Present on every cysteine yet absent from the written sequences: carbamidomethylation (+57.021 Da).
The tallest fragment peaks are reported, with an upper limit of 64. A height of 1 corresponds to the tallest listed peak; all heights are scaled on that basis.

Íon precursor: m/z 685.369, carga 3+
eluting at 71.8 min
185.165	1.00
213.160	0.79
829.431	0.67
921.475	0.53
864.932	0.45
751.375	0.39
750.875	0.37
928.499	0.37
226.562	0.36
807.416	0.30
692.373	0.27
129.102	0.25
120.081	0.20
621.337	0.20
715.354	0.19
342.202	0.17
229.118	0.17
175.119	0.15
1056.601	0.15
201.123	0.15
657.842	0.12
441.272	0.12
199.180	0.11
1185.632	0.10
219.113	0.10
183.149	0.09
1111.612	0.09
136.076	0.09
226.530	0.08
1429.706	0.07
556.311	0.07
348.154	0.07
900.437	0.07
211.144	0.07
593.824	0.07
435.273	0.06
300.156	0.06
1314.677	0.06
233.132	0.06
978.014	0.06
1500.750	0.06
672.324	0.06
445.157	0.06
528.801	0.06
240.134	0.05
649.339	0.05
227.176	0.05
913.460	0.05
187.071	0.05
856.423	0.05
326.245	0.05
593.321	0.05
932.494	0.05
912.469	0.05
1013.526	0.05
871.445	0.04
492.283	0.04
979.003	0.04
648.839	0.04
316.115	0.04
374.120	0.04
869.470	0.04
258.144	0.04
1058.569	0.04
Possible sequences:
1. VLLDIADEEKVHAGEFLR	99%
Modified residues: none
Chemical formula: C92H148N24O29
Calculated monoisotopic mass: 2053.0844 Da
Matched intensity: 82%
Bond coverage: 15 of 17
Protein: Rubrerythrin (Ferpe_0488, H9UAT3)
Organism: Fervidobacterium pennivorans
Order not shown by the fragments: G14-E15, F16-L17
Marked peaks: 120.081 -> immonium F; 175.119 -> y1; 185.165 -> a2; 187.071 -> int(AD); 199.180 -> int(LL-CO); 201.123 -> int(LD-CO); 213.160 -> b2; 227.176 -> int(LL); 229.118 -> int(LD); 240.134 -> int(EK-H2O); 258.144 -> int(EK); 300.156 -> int(DIA); 316.115 -> int(ADE); 326.245 -> b3; 342.202 -> int(LLD); 374.120 -> int(DEE); 435.273 -> y3; 441.272 -> b4; 445.157 -> int(ADEE); 528.801 -> y9++; 593.321 -> y10++; 593.824 -> y10++ isotope; 621.337 -> y5; 648.839 -> y11-H2O++; 649.339 -> y11-NH3++; 657.842 -> y11++; 692.373 -> y6; 715.354 -> y12++; 750.875 -> y13++; 751.375 -> y13++ isotope; 807.416 -> y14++; 829.431 -> y7; 856.423 -> y15-NH3++; 864.932 -> y15++; 869.470 -> b8; 912.469 -> y16-H2O++; 921.475 -> y16++; 928.499 -> y8; 978.014 -> y17++; 1056.601 -> y9; 1185.632 -> y10; 1314.677 -> y11; 1429.706 -> y12; 1500.750 -> y13

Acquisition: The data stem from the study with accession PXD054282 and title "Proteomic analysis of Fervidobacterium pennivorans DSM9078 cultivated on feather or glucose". The analysed material came from Fervidobacterium pennivorans DSM 9078. Sample conditions: strain: DSM 9078; genome: CP003260. The protease used was trypsin. MS instrument: Orbitrap Exploris 480.